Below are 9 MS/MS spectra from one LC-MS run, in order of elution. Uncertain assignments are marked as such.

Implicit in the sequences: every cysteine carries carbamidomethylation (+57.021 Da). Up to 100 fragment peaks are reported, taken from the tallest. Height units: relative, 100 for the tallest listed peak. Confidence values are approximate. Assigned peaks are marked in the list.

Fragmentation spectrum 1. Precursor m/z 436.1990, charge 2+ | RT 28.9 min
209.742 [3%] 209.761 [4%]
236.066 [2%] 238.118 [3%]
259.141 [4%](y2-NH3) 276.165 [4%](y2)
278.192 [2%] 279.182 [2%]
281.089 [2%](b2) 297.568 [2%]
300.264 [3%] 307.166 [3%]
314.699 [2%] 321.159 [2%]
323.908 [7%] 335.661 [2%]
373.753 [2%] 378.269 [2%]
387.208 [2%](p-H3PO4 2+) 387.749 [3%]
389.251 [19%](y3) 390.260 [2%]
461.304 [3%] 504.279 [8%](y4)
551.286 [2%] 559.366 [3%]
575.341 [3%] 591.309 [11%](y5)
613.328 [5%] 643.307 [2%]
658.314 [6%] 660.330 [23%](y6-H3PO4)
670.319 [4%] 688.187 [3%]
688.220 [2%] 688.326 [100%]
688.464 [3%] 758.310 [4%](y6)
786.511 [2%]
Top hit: LS(ph)SDLTR [85%]; else IS(ph)SDLTR [10%]
Theoretical neutral mass: 870.3848 Da | Intensity explained: 30% | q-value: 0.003

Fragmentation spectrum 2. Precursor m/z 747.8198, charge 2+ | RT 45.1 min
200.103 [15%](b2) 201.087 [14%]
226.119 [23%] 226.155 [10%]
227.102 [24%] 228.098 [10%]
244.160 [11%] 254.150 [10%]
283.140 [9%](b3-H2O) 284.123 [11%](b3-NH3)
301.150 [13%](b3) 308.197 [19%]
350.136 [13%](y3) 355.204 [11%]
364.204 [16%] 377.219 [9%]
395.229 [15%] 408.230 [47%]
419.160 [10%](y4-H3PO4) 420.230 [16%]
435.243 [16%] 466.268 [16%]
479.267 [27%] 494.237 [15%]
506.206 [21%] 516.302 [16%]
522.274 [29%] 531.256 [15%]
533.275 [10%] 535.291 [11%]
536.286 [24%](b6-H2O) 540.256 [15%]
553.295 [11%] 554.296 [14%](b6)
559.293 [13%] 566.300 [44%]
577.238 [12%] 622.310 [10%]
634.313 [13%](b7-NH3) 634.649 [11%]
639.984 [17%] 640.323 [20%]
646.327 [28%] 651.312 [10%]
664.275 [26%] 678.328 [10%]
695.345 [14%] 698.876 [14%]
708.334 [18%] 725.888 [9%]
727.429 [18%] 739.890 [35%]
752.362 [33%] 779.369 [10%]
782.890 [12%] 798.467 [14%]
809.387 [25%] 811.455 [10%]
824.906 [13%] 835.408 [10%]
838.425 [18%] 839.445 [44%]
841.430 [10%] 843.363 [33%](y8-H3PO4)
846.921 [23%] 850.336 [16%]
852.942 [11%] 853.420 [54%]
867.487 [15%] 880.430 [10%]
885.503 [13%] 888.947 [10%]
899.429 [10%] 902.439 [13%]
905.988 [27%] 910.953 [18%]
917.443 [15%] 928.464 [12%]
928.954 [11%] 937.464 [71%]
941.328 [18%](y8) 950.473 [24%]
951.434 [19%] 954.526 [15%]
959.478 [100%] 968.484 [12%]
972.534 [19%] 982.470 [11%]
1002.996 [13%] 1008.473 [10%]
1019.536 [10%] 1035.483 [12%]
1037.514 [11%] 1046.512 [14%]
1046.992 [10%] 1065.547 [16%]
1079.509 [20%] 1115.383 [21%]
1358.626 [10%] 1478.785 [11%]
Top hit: QATPGVPAQQS(ph)PSM(ox) [45%]

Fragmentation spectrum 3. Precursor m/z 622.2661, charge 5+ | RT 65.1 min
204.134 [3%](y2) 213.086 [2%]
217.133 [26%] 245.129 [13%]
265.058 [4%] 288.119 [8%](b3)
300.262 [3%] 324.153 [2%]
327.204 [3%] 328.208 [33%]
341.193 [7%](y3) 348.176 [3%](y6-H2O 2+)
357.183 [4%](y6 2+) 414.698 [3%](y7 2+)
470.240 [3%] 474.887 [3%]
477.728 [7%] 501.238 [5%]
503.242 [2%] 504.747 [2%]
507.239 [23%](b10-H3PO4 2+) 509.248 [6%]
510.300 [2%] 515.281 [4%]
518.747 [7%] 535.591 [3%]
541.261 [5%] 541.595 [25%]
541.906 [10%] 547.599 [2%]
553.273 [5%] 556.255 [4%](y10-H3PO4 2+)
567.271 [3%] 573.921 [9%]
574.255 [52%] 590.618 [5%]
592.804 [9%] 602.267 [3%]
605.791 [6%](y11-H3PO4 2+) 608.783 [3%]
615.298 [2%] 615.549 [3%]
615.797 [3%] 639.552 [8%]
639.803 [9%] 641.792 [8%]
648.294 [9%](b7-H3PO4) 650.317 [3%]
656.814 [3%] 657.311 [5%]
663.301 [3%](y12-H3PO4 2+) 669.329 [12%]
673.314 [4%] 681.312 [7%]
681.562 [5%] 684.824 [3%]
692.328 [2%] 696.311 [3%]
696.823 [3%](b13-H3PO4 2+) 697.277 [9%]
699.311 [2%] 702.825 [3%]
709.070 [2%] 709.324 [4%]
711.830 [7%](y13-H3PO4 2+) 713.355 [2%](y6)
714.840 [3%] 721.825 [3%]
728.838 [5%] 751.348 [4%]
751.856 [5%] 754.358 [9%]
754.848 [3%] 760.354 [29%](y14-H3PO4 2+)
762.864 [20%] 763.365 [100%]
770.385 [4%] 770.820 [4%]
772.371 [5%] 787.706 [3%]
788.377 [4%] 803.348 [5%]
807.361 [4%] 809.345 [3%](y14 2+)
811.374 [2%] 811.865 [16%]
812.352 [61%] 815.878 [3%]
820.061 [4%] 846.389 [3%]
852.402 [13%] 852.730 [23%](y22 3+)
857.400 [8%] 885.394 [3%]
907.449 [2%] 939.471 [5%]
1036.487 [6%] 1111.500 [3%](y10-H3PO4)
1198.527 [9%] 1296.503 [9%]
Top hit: TGEPS(ph)PPHDILHEPPDVVS(ph)DDEKDHGK [98%]
Theoretical neutral mass: 3106.2958 Da | Intensity explained: 17% | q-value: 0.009 | From protein: RalA-binding protein 1 (RALBP1, Q15311)

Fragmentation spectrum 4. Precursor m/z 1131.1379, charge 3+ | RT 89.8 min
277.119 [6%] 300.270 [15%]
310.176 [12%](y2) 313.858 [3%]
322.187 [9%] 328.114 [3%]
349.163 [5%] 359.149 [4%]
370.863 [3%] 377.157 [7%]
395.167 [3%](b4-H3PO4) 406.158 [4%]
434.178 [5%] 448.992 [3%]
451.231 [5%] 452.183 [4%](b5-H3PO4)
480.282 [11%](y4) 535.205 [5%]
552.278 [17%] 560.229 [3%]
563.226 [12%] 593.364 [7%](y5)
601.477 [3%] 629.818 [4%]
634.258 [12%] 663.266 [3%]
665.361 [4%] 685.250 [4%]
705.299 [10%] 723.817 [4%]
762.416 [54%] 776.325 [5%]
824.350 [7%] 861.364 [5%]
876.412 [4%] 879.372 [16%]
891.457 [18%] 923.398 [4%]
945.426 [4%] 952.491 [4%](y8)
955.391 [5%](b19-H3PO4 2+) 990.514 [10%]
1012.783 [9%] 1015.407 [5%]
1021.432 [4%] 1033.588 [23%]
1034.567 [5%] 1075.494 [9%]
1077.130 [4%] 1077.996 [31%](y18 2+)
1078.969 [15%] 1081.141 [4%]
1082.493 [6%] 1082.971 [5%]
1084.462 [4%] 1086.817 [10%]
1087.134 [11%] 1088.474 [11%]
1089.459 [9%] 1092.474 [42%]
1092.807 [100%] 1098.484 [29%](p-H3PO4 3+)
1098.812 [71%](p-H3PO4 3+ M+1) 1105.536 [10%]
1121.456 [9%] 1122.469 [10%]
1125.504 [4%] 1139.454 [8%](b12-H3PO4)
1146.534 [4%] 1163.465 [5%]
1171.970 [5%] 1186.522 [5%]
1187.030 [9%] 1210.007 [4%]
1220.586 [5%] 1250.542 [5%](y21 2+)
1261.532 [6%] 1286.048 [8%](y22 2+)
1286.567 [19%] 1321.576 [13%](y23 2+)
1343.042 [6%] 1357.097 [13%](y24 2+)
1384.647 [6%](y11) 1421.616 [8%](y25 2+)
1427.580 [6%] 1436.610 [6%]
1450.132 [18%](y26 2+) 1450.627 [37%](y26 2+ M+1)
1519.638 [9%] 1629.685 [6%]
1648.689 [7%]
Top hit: S(ph)STHGEAAAETDSRPADEDMWDETELGLYK [85%]
Theoretical neutral mass: 3390.3871 Da | Intensity explained: 30% | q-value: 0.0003 | From protein: E3 ubiquitin-protein ligase UHRF1 (UHRF1, Q96T88)

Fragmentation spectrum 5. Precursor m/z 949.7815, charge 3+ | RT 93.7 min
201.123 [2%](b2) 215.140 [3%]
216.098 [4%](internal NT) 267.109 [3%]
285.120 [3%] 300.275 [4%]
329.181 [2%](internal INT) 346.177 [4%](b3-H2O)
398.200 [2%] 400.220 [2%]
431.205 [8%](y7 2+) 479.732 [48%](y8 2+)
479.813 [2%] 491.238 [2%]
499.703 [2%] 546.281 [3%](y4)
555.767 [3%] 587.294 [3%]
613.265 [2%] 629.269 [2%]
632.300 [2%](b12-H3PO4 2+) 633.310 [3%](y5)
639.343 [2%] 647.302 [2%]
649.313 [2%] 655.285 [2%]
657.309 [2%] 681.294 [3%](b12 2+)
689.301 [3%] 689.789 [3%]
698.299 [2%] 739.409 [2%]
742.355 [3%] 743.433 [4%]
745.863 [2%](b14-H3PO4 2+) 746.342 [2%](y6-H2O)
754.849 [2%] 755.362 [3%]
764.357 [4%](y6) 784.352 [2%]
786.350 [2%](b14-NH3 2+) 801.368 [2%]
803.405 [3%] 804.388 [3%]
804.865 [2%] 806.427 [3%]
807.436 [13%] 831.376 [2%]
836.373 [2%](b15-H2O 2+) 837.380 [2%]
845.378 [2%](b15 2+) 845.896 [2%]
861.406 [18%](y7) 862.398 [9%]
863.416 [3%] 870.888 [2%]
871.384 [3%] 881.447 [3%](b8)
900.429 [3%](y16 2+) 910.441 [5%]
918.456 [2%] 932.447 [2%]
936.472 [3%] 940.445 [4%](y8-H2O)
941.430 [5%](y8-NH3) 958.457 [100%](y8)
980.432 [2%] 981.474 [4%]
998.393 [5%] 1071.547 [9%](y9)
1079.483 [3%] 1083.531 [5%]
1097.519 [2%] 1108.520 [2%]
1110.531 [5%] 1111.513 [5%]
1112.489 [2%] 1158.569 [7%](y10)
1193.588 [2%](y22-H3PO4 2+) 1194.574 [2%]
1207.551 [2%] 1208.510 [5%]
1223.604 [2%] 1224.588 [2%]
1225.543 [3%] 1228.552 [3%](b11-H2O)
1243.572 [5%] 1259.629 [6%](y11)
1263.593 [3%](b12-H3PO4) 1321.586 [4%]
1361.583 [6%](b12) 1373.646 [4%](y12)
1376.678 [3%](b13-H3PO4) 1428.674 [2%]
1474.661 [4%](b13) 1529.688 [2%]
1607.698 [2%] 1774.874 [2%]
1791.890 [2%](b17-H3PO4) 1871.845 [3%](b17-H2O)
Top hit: LSYPPHSVS(ph)PTDINTSLPPMSSFHR [95%]
Theoretical neutral mass: 2846.3099 Da | Intensity explained: 59% | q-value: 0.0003 | From protein: Transcription factor 12 (TCF12, Q99081)

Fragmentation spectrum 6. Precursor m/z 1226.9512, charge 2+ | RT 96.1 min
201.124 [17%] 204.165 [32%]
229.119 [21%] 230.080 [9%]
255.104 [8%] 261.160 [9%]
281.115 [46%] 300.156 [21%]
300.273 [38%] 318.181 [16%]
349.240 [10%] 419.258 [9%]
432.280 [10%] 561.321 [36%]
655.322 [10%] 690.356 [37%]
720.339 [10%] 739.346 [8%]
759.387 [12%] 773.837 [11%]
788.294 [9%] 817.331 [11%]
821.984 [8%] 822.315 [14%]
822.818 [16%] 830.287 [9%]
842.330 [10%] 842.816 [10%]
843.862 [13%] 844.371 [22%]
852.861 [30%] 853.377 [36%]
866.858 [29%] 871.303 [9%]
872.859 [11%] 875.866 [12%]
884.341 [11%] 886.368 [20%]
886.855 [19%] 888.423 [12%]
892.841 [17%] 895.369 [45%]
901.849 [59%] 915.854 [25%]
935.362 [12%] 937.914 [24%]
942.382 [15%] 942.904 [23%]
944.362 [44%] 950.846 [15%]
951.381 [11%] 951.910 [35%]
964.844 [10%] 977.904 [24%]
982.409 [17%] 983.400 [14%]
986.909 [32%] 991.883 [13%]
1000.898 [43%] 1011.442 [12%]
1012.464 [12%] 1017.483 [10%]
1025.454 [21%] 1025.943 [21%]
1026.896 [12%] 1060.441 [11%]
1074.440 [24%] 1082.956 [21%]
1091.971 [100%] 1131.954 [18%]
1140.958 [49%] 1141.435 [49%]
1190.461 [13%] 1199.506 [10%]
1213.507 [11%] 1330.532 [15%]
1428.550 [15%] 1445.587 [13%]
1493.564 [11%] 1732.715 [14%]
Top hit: no reliable match

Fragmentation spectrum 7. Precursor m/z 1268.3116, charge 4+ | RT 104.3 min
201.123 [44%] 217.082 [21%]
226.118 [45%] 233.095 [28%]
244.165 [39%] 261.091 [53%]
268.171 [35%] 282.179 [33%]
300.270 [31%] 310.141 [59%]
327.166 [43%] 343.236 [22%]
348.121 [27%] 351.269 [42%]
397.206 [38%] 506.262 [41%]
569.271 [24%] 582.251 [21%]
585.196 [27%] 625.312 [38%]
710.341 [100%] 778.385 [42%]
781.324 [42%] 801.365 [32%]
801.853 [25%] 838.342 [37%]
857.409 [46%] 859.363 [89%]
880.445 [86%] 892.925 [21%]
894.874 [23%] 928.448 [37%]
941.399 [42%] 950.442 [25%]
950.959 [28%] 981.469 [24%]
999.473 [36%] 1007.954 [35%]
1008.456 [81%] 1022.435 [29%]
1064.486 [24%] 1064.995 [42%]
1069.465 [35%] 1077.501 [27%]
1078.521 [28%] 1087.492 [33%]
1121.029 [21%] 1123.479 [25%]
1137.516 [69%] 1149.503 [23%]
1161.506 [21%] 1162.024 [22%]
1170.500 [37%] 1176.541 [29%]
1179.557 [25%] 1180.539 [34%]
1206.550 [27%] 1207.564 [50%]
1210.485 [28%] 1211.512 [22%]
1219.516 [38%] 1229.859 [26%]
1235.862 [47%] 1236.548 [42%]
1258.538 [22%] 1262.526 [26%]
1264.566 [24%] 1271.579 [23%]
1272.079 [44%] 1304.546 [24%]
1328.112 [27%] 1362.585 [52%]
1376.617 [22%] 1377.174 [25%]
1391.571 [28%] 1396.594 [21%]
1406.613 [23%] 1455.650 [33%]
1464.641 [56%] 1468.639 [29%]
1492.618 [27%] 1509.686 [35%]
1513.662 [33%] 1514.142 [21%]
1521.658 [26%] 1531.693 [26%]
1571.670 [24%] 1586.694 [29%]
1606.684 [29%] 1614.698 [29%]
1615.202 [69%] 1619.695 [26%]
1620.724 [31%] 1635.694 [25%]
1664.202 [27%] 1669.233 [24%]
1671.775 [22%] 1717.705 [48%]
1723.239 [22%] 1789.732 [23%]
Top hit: not identified

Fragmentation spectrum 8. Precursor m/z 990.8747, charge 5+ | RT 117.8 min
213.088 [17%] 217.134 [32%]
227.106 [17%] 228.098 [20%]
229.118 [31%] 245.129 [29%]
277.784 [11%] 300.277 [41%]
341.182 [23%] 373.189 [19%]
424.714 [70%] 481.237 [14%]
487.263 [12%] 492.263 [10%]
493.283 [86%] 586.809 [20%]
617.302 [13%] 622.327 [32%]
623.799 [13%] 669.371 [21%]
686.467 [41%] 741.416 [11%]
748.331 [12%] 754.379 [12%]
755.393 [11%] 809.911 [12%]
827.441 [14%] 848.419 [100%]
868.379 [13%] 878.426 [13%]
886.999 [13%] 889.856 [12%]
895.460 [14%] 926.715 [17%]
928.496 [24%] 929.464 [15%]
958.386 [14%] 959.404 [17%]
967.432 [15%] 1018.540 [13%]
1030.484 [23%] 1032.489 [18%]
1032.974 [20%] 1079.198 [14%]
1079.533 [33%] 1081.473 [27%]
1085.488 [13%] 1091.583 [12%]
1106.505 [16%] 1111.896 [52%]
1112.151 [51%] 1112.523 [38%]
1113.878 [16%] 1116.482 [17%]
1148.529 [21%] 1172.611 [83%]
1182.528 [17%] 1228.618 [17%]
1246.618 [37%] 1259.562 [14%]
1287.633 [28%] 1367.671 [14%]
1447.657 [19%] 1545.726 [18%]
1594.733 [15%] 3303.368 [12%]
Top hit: no reliable match

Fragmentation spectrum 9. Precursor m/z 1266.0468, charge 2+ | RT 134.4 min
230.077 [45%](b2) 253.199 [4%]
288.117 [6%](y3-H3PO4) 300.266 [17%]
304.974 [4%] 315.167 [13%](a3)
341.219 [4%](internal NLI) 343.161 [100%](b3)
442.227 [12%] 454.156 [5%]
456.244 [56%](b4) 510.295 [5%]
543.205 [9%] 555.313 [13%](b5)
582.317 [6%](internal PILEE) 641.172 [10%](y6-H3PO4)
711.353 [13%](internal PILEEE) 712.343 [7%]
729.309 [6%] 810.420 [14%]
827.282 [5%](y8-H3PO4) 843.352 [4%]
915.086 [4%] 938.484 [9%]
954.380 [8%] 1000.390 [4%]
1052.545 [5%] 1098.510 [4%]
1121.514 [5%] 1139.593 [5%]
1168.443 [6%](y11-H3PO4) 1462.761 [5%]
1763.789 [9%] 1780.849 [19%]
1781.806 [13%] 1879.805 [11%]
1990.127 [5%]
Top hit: DNLIVPILEEEVQNSVS(ph)GES(ph)EA [50%]; else DNLIVPILEEEVQNS(ph)VSGES(ph)EA [30%]; else DNLIVPILEEEVQNS(ph)VS(ph)GESEA [10%]
From protein: MOB-like protein phocein (MOB4, Q9Y3A3)

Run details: Sample origin: Homo sapiens. Sample details: strain: Jurkat (CD22BBz CAR clone) co-incubated with NALM6; material: cells; time: 15 min co-incubation; extract: phosphopeptides (TiO2 and Fe-NTA enrichment); fraction: high pH fraction 5. Proteolytic enzyme: trypsin. The spectra come from Q Exactive HF-X, and fragmentation was by HCD.